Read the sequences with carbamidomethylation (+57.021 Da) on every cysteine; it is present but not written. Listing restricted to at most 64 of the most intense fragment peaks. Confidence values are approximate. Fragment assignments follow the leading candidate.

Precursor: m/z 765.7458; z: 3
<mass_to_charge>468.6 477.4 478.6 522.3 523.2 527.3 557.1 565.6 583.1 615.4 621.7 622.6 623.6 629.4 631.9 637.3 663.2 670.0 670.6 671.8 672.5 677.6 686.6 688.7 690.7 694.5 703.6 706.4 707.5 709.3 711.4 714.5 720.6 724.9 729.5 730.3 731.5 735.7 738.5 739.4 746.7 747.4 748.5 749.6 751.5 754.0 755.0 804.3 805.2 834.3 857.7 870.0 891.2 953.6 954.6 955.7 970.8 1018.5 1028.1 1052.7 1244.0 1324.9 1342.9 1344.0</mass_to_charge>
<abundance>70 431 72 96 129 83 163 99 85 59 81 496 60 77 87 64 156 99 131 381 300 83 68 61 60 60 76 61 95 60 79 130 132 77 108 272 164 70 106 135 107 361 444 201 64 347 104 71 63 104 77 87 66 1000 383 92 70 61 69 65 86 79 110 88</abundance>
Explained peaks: 477.4: y(9)^2+, 557.1: b(11)-H2O^2+, 622.6: b(12)^2+, 629.4: b(6), 663.2: b(13)-H2O^2+, 670.6: y(6), 671.8: b(13)^2+, 686.6: b(7), 720.6: b(14)^2+, 751.5: y(7)-H2O, 834.3: y(16)^2+, 953.6: y(9), 954.6: y(9) M+1, 970.8: y(19)^2+, 1052.7: y(10), 1244.0: b(12), 1324.9: b(13)-H2O, 1342.9: b(13), 1344.0: b(13) M+1
Best hit: EILTTAGPFTVLVPSVSSFSSR 90%
Mods: none | Chemical formula: C104H167N25O33 | Calculated mass: 2294.2158 Da | Mass error: -0.1 ppm | Bonds covered: 7 of 21 | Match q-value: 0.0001 | From protein: Stabilin-1 (STAB1, Q9NY15) | Residues: 389-410 | Taxon: Homo sapiens | Residues whose order the peaks leave open: E1-L3, T4-A6, P8-L12, S15-V16, S17-R22

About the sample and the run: The material is from Homo sapiens. Sample conditions: material: carotid atherosclerotic plaque tissue; clinical group: carotid atherosclerosis; method: SDS-PAGE in-gel tryptic digest, label-free LC-MS/MS; fraction: gel band 1. Protease for the digest: trypsin. The experiment used CID for fragmentation. Expect fragment mass errors of up to 0.5 m/z.